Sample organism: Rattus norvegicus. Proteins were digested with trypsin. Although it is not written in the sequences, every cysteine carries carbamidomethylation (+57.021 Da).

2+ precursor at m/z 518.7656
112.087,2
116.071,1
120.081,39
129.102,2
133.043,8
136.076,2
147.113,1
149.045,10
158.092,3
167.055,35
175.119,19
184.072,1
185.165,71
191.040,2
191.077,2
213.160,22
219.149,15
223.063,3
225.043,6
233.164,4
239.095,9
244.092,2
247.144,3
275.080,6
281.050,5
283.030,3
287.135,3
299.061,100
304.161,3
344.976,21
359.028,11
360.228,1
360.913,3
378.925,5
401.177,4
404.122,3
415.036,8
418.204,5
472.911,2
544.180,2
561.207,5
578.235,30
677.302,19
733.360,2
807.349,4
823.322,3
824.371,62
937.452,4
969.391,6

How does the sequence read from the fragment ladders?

With a charge of 2+, the precursor at m/z 518.7656 amounts to 1035.517 Da as a neutral molecule.

y-ion series, C-terminus onward, starting at 19.018 (water plus a proton):
y1 175.119: +156.101 = R
y2 304.161: +129.042 = E
y3 418.204: +114.043 = N
y4 578.235: +160.031 = C(+57.02)
y5 677.302: +99.067 = V
y6 824.371: +147.069 = F
y7 937.452: +113.081 = L/I
Remainder from the last y ion to MH+: 99.07 = V

b series, reading in from the N-terminus, initial value a proton (1.007):
b2 213.160: +212.153 = maybe L/I + V; order not shown
b3 360.228: +147.068 = F

The peptide matched here is VIFVCNER; its mass is calculated as 1035.517 Da. Caveat: nothing in these steps tells L from I.

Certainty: 99%
Fragment annotation:
imm R-NH3: 112.09
imm F: 120.08
imm C(cam): 133.04
y_1-NH3: 158.09
y_1: 175.12
a_2: 185.17
b_2: 213.16
int. FV-CO: 219.15
int. NE: 244.09
int. FV: 247.14
int. CN: 275.08
y_2-NH3: 287.14
y_2: 304.16
b_3: 360.23
y_3-NH3: 401.18
int. CNE: 404.12
y_3: 418.20
y_4-NH3: 561.21
y_4: 578.24
y_5: 677.30
y_6-NH3: 807.35
y_6: 824.37
y_7: 937.45